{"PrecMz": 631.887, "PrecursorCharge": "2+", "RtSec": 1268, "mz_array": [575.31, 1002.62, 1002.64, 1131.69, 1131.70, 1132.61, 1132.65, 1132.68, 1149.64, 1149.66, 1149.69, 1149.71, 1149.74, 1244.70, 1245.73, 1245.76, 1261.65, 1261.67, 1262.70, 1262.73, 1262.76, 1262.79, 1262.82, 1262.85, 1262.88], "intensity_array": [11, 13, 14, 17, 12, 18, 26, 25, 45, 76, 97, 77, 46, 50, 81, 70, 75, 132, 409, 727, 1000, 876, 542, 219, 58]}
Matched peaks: 1002.64 b8 | 1131.69 b9 | 1132.65 y9-NH3 | 1149.69 y9 | 1262.76 precursor
Sequence: LPTRHKIREL, 0.90
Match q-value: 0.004
Organism: Homo sapiens

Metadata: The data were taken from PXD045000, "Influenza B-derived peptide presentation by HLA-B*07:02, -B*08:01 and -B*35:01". The biological material was derived from Homo sapiens. Sample details: strain: C1R.B*07:02; material: B-lymphoblastoid cells; genotype: transfected with HLA-B*07:02; treatment: uninfected; extract: HLA class I peptides immunopurified with W6/32 antibody; fraction: pool 3. No protease digestion was performed before the peptides were measured. The peptides were measured on Q Exactive.